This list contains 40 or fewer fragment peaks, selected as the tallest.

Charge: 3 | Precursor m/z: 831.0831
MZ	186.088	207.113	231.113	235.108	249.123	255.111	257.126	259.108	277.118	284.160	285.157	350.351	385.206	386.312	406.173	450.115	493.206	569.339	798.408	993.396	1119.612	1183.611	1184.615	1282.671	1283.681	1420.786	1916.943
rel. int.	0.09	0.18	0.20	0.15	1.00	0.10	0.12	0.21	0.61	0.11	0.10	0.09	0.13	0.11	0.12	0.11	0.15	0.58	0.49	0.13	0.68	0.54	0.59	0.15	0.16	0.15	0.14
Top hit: EFFSPSVTIHYPM[Oxidation]EQLPLSPR
Assignment confidence: weak, 60%
Next best: something else - weak, 40%
Measured neutral mass: 2490.227 Da
Marked peaks:
207.113  int(FS-CO)
235.108  int(FS)
249.123  a2+
259.108  b2-H2O+
277.118  b2+
284.160  int(PSV)
385.206  int(PSVT)
406.173  b3-H2O+
493.206  b4-H2O+
569.339  y5+
1119.612  y10-CH4SO+
1183.611  y10+
1184.615  y10+ M+1
1282.671  y11-CH4SO+
1283.681  y11-CH4SO+ M+1

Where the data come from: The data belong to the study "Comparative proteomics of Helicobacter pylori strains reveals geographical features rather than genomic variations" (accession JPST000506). Conditions of this sample: organism: Helicobacter pylori. Protease used: trypsin.